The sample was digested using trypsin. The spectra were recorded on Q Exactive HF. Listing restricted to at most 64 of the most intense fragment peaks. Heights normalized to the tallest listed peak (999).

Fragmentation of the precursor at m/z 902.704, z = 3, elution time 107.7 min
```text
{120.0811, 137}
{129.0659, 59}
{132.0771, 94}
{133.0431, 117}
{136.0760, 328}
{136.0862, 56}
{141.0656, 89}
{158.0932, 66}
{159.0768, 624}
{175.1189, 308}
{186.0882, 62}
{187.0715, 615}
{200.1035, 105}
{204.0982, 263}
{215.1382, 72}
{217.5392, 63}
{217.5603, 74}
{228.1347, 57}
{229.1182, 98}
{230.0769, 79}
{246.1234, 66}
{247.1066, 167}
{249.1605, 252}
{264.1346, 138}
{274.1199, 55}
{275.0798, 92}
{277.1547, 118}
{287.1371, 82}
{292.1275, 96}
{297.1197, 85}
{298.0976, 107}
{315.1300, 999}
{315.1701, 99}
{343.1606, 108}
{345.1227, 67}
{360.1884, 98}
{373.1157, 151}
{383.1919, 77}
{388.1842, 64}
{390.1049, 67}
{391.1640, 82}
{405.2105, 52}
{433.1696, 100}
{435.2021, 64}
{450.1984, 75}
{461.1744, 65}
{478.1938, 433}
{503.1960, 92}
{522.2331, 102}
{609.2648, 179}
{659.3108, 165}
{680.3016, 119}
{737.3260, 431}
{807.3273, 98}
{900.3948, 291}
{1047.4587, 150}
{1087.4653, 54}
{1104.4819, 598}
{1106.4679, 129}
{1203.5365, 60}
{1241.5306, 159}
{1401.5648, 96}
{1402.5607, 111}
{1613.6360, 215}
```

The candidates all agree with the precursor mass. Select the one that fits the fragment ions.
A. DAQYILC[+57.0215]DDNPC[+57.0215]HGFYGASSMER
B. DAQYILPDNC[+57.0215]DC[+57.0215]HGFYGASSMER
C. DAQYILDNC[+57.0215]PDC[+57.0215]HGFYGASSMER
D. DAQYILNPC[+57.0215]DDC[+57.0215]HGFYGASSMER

Answer: C
Matching the b and y ions to the spectrum gives 14 for A, 14 for B, 16 for C and 14 for D.

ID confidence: 99%
Fragment assignments: 175.1189 (y1) | 435.2021 (y3) | 522.2331 (y4) | 609.2648 (y5) | 680.3016 (y6) | 737.3260 (y7) | 900.3948 (y8) | 1047.4587 (y9) | 1104.4819 (y10) | 1241.5306 (y11) | 1401.5648 (y12) | 1613.6360 (y14) | 807.3273 (y14²⁺) | 187.0715 (b2) | 315.1300 (b3) | 478.1938 (b4) | 158.0932 (y1-NH3) | 1087.4653 (y10-NH3) | 297.1197 (b3-H2O) | 159.0768 (a2) | 287.1371 (a3) | 450.1984 (a4) | 129.0659 (int GA) | 200.1035 (int AQ) | 229.1182 (int LD) | 230.0769 (int DN) | 249.1605 (int YI-CO) | 264.1346 (int QY-CO) | 275.0798 (int NC[+57.0215]) | 277.1547 (int YI) | 292.1275 (int QY) | 298.0976 (int C[+57.0215]H) | 343.1606 (int LDN) | 373.1157 (int C[+57.0215]PD) | 390.1049 (int DNC[+57.0215]) | 405.2105 (int QYI) | 120.0811 (Imm-F) | 133.0431 (Imm-C(cam)) | 136.0760 (Imm-Y) | 1402.5607 (y12 iso1)